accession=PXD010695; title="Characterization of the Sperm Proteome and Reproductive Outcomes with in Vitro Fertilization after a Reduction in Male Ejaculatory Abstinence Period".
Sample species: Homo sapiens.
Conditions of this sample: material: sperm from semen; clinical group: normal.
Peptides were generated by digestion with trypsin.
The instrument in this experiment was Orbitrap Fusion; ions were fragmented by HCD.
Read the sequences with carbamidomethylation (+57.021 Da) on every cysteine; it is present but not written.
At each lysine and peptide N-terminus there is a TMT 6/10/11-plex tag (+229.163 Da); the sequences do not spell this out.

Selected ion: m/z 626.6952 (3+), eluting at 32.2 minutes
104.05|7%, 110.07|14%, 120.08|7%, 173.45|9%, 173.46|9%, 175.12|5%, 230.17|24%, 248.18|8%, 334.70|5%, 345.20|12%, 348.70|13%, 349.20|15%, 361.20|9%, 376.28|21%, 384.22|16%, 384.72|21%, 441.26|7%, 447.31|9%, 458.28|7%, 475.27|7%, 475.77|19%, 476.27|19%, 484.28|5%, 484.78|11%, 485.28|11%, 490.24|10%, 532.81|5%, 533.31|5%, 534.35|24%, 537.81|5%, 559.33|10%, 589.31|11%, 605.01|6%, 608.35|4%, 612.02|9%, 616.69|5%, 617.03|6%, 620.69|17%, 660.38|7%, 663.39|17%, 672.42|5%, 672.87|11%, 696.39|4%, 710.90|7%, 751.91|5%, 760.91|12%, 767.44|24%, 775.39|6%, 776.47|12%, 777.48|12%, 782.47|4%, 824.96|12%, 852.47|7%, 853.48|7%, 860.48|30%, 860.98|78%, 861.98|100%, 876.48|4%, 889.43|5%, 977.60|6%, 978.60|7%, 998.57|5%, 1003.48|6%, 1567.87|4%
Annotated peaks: none made
ID: unassigned
Observed mass: 1877.064 Da